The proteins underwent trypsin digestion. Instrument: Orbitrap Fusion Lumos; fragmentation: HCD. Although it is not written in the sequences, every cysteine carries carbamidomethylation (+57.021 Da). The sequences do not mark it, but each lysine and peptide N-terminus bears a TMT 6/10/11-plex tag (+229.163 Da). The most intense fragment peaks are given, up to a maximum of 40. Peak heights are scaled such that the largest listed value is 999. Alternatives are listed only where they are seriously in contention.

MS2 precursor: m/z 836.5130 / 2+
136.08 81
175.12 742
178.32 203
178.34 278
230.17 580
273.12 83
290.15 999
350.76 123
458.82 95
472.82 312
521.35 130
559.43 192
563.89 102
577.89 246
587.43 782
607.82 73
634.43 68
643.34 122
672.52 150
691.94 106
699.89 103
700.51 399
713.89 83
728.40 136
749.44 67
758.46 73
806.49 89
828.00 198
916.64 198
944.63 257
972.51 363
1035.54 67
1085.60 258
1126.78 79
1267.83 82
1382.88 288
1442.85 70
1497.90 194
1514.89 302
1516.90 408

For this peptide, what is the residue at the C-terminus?
That is arginine (R).

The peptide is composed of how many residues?
10 residues.

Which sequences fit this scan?
KLPFPIIDDR
Estimated confidence: 0.99
Alternatives: none close

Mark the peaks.
y(1) (175.12), cleaved tag (230.17), y(2)-NH3 (273.12), y(2) (290.15), b(5)++ (521.35), a(1) (559.43), b(6)++ (577.89), b(1) (587.43), b(7)++ (634.43), a(2) (672.52), b(8)++ (691.94), b(2) (700.51), y(6) (728.40), parent-NH3++ (828.00), a(4) (916.64), b(4) (944.63), y(8) (972.51), y(9) (1085.60), b(8) (1382.88), b(9) (1497.90)

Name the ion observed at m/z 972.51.
At m/z 972.51: y(8), corresponding to the last 8 residues (PFPIIDDR), charge 1+.

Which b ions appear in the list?
b1, b2, b4, b5, b6, b7, b8 and b9.